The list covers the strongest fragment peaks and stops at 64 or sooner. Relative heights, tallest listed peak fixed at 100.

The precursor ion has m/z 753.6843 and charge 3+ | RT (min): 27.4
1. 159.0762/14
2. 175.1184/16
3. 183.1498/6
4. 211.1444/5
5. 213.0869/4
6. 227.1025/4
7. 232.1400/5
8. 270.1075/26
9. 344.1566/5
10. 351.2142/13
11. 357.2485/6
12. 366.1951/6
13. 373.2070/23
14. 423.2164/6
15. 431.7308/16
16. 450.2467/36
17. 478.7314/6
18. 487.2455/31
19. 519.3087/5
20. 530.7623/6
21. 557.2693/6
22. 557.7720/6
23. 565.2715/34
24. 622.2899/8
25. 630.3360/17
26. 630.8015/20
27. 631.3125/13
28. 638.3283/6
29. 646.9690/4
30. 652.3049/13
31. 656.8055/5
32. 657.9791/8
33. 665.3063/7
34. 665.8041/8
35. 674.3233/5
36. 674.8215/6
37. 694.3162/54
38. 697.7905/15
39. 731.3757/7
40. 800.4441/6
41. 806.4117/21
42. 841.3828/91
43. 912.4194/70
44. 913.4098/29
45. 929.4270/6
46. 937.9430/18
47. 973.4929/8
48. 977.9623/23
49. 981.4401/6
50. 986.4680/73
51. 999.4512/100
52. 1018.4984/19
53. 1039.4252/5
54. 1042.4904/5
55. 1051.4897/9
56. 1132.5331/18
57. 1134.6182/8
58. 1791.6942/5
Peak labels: {"y8": 999.45, "y6": 841.38, "y17 2+": 986.47, "y7": 912.42, "y5": 694.32, "y3": 450.25, "y4": 565.27, "b3-H2O": 270.11, "y17-NH3 2+": 977.96, "b8": 806.41, "b12 2+": 630.80, "b10": 1018.50, "b11": 1132.53, "y16 2+": 937.94, "y1": 175.12, "b2": 159.08, "int PPR": 351.21, "b12-NH3 2+": 622.29, "y17 3+": 657.98, "b13-NH3 2+": 665.80, "b13-H2O 2+": 665.31, "b11-H2O 2+": 557.77, "y16-NH3 2+": 929.43, "y8-H2O": 981.44, "b13 2+ 13C": 674.82, "b6": 638.33, "b13 2+": 674.32, "int EP": 227.10, "int PD": 213.09}
Matches:
- GTEPPRPAPDNQSAFEDFQR, 99%
Formula: C97H143N29O34 | Precursor mass error: -1.8 ppm | Bond coverage: 14 of 19 | Protein: Vacuolar protein sorting-associated protein 26 (NEZAVI_LOCUS1060, A0A9P0E798) | Organism: Nezara viridula | Neutral mass: 2258.031 Da

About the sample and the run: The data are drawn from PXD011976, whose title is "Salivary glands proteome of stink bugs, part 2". Sample origin: Nezara viridula. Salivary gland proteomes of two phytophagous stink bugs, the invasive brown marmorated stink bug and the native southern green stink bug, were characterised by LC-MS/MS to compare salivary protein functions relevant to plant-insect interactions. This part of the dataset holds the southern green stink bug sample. Conditions of this sample: material: salivary glands; sex and stage: mature female; extract: soluble protein extract, trypsin digest. Proteins were digested with trypsin. Tandem mass spectra were obtained on Q Exactive Plus.